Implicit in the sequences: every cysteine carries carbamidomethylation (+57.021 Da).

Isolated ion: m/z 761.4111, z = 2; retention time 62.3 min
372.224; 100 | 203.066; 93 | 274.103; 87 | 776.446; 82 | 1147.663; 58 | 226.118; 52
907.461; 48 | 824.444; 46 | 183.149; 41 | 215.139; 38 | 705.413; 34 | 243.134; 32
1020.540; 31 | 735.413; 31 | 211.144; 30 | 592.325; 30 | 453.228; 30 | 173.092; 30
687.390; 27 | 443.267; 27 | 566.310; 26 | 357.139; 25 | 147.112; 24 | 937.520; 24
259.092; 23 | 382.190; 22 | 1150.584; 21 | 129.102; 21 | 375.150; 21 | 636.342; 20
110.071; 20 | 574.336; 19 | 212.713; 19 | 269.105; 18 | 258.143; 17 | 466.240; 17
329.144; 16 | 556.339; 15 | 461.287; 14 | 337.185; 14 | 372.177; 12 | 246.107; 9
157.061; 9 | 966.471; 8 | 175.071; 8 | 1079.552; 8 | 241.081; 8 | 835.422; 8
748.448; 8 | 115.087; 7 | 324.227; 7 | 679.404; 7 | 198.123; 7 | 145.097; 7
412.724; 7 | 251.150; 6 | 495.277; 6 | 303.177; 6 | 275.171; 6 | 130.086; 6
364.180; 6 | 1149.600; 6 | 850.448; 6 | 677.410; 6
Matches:
  SDATPILHMLAPQK [near certain, 99%]
Chemical formula: C67H112N18O20S | Bonds covered: 11 of 13 | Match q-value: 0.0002 | From protein: Methylene-tetrahydromethanopterin dehydrogenase (SAMN04488557_3875, A0A1I7NW95) | Order taken from the database: S1-D2, P5-I6
Interpreted peaks: 147.112 (y1), 275.171 (y2), 372.224 (y3), 556.339 (y5), 687.390 (y6), 824.444 (y7), 412.724 (y7^2+), 937.520 (y8), 1147.663 (y10), 574.336 (y10^2+), 203.066 (b2), 274.103 (b3), 375.150 (b4), 835.422 (b8), 966.471 (b9), 1079.552 (b10), 1150.584 (b11), 129.102 (y1-18), 130.086 (y1-17), 258.143 (y2-17), 357.139 (b4-18), 175.071 (a2), 246.107 (a3), 145.097 (int AT-28), 173.092 (int AT), 183.149 (int PI-28), 198.123 (int PQ-28), 211.144 (int PI), 226.118 (int PQ), 251.150 (int LH), 269.105 (int HM), 324.227 (int PIL), 382.190 (int LHM), 453.228 (int HMLA), 461.287 (int PILH), 495.277 (int ILHM), 592.325 (int PILHM), 705.413 (int PILHML), 110.071 (imm(H))
Likely also present: IEEELGDVAVYAGR [z=2] - 243.134 (b2), 303.177 (y3), 372.177 (b3), 466.240 (y4), 636.342 (y6), 735.413 (y7), 907.461 (y9), 1020.540 (y10)

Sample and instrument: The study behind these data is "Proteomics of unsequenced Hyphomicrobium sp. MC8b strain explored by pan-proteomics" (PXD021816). Material from Hyphomicrobium sp. MC8b was analysed. Experimental condition: strain: MC8b; material: cells; medium: mineral minimal medium; time: exponential phase; genome: PRJEB40967. enzyme=trypsin. MS used: Q Exactive HF.